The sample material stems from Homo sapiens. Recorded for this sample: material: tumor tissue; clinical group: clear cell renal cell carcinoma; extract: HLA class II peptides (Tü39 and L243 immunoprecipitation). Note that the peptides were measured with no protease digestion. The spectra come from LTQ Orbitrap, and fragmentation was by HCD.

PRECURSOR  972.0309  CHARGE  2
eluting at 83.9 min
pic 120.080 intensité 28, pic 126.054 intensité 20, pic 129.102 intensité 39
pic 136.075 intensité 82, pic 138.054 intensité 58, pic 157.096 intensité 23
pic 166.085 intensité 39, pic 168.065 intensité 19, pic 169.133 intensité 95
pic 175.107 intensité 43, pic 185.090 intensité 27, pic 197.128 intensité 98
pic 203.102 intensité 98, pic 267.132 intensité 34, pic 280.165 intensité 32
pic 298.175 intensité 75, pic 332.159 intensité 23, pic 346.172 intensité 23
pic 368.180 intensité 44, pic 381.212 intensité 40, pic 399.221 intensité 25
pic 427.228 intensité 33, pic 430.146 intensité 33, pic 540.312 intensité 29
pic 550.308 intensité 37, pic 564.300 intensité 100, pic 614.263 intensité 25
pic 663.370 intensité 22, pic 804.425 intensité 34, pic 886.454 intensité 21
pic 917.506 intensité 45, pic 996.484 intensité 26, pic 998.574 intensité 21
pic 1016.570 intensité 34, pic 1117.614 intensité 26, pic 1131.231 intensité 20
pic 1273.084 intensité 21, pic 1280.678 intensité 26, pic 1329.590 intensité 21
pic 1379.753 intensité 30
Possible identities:
1) SPNKLYTLVTYVPVTTF	high, 99%
Molecular formula: C93H143N19O26
Theoretical neutral mass: 1942.0452 Da
Explained intensity: 74%
Cleavages seen: 12 of 16
Source protein: Large ribosomal subunit protein eL31 (RPL31, P62899)
Position in protein: 98-114
Species: Homo sapiens
Fragment annotation:
ion	m/z
y5	564.300
TT internal	203.102
VP internal	197.128
VP-CO internal	169.133
Imm-Y	136.075
PVT internal	298.175
b8	917.506
y3	368.180
TT-CO internal	175.107
y1	166.085
b10-H2O++	550.308
y2	267.132
b7	804.425
b9	1016.570
b4	427.228
PVT-H2O internal	280.165
b12	1379.753
b5	540.312
Imm-F	120.080
b2	185.090
b11	1280.678
b10	1117.614
PVTT internal	399.221
a2	157.096
y6	663.370